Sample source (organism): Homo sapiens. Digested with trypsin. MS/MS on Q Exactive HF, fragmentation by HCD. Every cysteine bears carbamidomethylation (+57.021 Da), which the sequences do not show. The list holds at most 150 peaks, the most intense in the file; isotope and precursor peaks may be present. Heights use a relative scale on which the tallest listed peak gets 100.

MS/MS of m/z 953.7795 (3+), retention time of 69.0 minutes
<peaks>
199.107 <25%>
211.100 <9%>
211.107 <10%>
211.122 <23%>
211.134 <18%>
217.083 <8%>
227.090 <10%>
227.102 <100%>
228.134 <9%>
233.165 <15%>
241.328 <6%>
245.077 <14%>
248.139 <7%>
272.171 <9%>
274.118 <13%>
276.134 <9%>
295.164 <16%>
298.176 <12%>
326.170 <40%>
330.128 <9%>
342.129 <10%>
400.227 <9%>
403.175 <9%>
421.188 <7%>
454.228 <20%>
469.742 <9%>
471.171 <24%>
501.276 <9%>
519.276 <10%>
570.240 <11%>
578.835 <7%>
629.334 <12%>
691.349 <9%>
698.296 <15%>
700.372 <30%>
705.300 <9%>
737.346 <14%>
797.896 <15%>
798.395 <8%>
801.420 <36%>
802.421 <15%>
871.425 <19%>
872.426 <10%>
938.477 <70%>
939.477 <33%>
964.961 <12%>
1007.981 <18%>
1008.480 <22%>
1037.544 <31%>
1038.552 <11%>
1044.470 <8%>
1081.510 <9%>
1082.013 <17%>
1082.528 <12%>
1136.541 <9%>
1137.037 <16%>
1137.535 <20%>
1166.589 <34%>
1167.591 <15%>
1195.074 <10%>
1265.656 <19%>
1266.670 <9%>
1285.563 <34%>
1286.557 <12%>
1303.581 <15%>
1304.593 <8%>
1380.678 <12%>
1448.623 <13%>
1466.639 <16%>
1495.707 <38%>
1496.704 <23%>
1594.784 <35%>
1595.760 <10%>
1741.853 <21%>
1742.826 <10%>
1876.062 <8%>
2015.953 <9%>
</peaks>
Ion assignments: no assignments
Proposed sequence: none found